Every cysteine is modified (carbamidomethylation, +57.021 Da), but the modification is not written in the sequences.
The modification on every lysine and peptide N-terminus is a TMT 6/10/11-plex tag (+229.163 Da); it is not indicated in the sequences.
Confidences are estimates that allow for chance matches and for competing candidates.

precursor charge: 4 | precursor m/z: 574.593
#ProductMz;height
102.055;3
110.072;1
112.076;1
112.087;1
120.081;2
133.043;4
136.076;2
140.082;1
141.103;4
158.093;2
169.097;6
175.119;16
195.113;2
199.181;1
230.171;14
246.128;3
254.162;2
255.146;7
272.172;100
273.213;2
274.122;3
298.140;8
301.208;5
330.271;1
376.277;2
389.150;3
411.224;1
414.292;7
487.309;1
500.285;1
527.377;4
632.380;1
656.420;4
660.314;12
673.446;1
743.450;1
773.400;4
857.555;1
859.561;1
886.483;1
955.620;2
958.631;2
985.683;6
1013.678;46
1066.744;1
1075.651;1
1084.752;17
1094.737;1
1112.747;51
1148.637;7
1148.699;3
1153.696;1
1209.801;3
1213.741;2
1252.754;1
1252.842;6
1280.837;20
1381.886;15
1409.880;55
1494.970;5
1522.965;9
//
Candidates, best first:
#1 ALLEKVPAELICLDPR [secure]
Matched intensity: 92%
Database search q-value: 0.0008
Protein: WD repeat-containing protein 46 (WDR46, O15213)
Protein positions: 504-519
Organism: Homo sapiens
Order not shown by the fragments: L13-D14
Annotated peaks:
  102.055 imm(E)
  112.087 imm(R-NH3)
  133.043 imm(C(cam))
  141.103 int PA-CO
  158.093 y1-NH3
  169.097 int PA
  175.119 y1
  230.171 whole tag
  246.128 int IC-CO
  254.162 y2-H2O
  255.146 y2-NH3
  272.172 y2
  273.213 a1
  274.122 int IC
  298.140 int PAE
  301.208 b1
  389.150 int CLD
  411.224 int PAEL
  414.292 b2
  487.309 int EK
  500.285 y4
  527.377 b3
  656.420 b4
  660.314 y5
  773.400 y6
  886.483 y7
  985.683 a5
  1013.678 b5
  1084.752 a6
  1094.737 b6-H2O
  1112.747 b6
  1209.801 b7
  1252.842 a8
  1280.837 b8
  1381.886 a9
  1409.880 b9
  1494.970 a10
  1522.965 b10

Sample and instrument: The origin of the sample is Homo sapiens. The sample: strain: iPSC line with NKX2-1 GFP and SFTPC tdTomato reporters; material: iPSC-derived alveolar epithelial type 2 cells; genotype: doxycycline-inducible KRAS G12D in AAVS1; extract: whole proteome; tmt mix: doxycycline vs vehicle. Peptides were produced with trypsin as the protease. The instrument in this experiment was Q Exactive HF-X. Fragments with a clear isotope pattern were recalculated as singly charged ions.